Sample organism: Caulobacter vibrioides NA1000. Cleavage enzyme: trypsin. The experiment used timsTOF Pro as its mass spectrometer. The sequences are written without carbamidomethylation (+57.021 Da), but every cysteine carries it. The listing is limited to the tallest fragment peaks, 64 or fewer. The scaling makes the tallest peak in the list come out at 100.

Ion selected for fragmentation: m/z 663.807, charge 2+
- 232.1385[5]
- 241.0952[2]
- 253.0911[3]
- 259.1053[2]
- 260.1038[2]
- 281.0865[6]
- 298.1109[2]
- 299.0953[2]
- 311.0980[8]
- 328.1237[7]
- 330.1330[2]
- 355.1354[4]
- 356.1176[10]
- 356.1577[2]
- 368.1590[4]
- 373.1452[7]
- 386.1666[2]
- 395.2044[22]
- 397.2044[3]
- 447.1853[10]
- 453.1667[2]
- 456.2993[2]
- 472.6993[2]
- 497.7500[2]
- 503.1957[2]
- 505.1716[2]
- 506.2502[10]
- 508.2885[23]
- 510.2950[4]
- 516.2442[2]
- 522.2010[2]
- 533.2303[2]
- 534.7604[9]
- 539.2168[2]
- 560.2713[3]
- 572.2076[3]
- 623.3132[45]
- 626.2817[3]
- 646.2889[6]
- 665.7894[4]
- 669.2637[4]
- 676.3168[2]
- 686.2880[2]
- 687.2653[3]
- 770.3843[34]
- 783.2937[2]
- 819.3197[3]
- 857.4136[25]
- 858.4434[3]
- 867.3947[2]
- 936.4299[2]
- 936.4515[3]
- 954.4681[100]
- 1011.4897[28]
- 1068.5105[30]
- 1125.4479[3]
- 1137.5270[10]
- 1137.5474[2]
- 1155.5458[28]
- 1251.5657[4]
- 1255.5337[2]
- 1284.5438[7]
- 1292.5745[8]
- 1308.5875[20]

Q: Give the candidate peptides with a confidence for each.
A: GNSGGPSFDIYGR
Estimated confidence: near certain, 99%
Also possible: none

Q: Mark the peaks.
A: 232.1385: y2 +GR; 395.2044: y3 +Y; 508.2885: y4 +I; 623.3132: y5 +D; 770.3843: y6 +F; 857.4136: y7 +S; 954.4681: y8 +P; 1011.4897: y9 +G; 506.2502: y9++; 1068.5105: y10 +G; 534.7604: y10++; 1155.5458: y11 +S; 259.1053: b3 +GNS; 373.1452: b5 +GG; 819.3197: b9; 936.4515: y8-H2O; 1137.5270: y11-H2O; 1251.5657: y12-H2O; 241.0952: b3-H2O; 298.1109: b4-H2O; 299.0953: b4-NH3; 355.1354: b5-H2O; 356.1176: b5-NH3; 453.1667: b6-NH3; 539.2168: b7-H2O; 686.2880: b8-H2O; 687.2653: b8-NH3; 447.1853: int PSFD; 560.2713: int PSFDI

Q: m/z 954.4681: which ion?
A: The peak at m/z 954.4681 belongs to y8, i.e. the last 8 residues (PSFDIYGR), charge 1+.

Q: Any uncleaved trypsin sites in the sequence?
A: No, none.